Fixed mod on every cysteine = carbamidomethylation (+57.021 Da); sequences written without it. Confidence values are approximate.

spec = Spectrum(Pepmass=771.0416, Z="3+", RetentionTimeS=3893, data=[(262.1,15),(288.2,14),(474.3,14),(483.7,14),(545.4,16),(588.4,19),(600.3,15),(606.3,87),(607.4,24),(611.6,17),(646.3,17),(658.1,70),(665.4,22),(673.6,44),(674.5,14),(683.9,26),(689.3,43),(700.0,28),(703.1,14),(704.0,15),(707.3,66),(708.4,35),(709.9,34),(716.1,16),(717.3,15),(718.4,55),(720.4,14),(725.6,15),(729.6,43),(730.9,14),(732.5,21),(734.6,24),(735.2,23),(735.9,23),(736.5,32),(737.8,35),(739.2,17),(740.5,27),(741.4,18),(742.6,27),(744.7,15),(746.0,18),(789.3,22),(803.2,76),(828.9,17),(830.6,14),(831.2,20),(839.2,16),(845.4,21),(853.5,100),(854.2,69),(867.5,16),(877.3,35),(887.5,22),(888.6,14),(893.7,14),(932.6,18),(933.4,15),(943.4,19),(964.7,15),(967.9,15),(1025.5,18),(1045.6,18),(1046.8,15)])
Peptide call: KYVYLYEAETSSGITGTADSR, strong, 90%
PTMs: none; Theoretical neutral mass: 2310.1016 Da; Explained intensity: 30%; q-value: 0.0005; From protein: Apolipoprotein B (APOB, A0A8V0XV56); Measured neutral mass: 2310.103 Da
Fragment annotation: [(262.1, "y2 +SR"), (606.3, "y6"), (707.3, "y7 +T"), (877.3, "y9 +GI"), (830.6, "b6"), (803.2, "b14++"), (853.5, "b15++ +T"), (932.6, "b17++ +GT"), (967.9, "b18++ +A"), (1025.5, "b19++ +D"), (607.4, "y6 13C"), (708.4, "y7 13C")]

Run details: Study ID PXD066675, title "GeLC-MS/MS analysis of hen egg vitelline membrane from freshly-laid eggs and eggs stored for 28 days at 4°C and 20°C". The sample was taken from Gallus gallus. Experimental condition: strain: Lohmann Tradition laying hens; material: egg vitelline membrane; time: 28 days storage; treatment: storage at 20 °C. Peptides were generated by digestion with trypsin. The instrument in this experiment was LTQ Orbitrap Velos. MS2 resolution: low (0.5 m/z tolerance).